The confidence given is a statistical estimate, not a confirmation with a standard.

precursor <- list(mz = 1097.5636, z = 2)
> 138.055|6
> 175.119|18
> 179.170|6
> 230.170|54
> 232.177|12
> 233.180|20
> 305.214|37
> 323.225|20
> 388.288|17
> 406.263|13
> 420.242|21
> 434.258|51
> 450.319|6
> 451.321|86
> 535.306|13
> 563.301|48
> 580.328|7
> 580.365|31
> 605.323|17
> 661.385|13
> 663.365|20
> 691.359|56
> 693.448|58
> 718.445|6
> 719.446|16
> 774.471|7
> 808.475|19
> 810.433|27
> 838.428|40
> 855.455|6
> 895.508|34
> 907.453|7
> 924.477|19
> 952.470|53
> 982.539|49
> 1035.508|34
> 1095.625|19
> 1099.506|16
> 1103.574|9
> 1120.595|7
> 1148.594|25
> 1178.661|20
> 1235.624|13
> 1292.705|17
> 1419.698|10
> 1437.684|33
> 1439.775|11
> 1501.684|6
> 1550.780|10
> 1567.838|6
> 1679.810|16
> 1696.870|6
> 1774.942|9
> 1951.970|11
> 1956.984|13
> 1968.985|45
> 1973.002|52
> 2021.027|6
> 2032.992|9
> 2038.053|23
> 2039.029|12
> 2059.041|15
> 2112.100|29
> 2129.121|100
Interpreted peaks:
  451.321 y1+
  580.365 y2+
  693.448 y3+
  808.475 y4+
  895.508 y5+
  982.539 y6+
  1095.625 y7+
  434.258 b1+
  563.301 b2+
  691.359 b3+
  838.428 b4+
  952.470 b5+
  1099.506 b6+
  1501.684 b10+
  1178.661 y8-CH4SO+
  1292.705 y9-CH4SO+
  1439.775 y10-CH4SO+
  1567.838 y11-CH4SO+
  1696.870 y12-CH4SO+
  1035.508 b6-CH4SO+
  1148.594 b7-CH4SO+
  1235.624 b8-CH4SO+
  1437.684 b10-CH4SO+
  1679.810 b12-CH4SO+
  406.263 a1+
  535.306 a2+
  663.365 a3+
  810.433 a4+
  924.477 a5+
  305.214 intact tag
Putative peptide: [+304.2071]-EEQFNM[+15.9949]LSSDLEK[+304.2071]
Assignment confidence: high, 99%
Molecular formula: C82[13C]14H154N18[15N]4O33S | Monoisotopic mass: 2193.1120 Da | Error: +0.3 ppm | Share of listed intensity explained: 59% | From protein: CAP-Gly domain-containing linker protein 1 (CLIP1, P30622) | Position in protein: 885-897 | Protein's organism: Homo sapiens | Stretches of unproven order: none

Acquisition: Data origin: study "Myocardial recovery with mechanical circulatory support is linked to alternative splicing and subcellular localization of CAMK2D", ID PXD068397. Sample from Homo sapiens. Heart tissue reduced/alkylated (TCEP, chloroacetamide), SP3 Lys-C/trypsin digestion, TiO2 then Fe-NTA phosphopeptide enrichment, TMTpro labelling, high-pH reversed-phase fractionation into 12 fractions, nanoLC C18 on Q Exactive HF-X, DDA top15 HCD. Proteins were proteolysed with trypsin. Recorded on Q Exactive HF-X. These are deconvoluted peaks, so an ion of higher charge, the precursor included, can appear at its 1+ m/z.